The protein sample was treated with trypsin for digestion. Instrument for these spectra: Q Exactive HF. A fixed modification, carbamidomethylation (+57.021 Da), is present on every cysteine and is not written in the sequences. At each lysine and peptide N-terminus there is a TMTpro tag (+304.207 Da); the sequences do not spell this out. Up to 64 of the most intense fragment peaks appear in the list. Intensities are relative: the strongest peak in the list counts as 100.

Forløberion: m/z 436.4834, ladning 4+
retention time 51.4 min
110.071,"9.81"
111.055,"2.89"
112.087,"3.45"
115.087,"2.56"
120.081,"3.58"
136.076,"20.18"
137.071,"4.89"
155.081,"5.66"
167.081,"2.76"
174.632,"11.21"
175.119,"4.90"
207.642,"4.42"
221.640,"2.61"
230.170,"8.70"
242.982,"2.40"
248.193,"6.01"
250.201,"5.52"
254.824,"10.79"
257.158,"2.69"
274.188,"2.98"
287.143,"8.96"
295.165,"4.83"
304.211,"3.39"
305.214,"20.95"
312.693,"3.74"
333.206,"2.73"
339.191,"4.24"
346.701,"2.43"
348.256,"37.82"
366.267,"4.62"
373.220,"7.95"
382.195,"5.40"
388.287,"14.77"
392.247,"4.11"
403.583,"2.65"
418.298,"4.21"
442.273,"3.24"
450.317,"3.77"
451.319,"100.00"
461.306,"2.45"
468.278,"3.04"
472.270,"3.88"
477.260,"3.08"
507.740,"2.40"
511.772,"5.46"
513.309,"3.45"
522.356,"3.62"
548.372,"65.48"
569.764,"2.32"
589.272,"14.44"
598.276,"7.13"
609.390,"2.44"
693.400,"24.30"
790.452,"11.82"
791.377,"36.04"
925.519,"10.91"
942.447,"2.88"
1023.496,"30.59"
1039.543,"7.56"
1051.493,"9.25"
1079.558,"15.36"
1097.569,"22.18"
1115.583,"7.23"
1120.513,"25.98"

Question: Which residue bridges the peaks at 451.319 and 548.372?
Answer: The distance between the peaks is 97.053, which fits the residue mass of proline (P), 97.053.

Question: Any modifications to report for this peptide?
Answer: Yes. Modification(s): phosphorylation on S3.

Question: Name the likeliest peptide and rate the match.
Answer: YRS(+79.97)PYSGPK - almost certain

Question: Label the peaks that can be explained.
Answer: 112.087 imm. R-NH3, 136.076 imm. Y, 155.081 internal-GP, 305.214 tag ion, 312.693 b(2)(2+), 451.319 y(1), 468.278 b(1), 477.260 b(5)-H3PO4(2+), 548.372 y(2), 569.764 b(6)(2+), 589.272 b(7)-H2O(2+), 598.276 b(7)(2+), 693.400 b(3)-H3PO4, 790.452 b(4)-H3PO4, 791.377 b(3), 1023.496 a(5), 1051.493 b(5), 1097.569 b(7)-H3PO4, 1120.513 b(6)-H2O

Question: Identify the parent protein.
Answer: RNA-binding protein 39 (Rbm39, Q5BJP4), residues 95 to 103.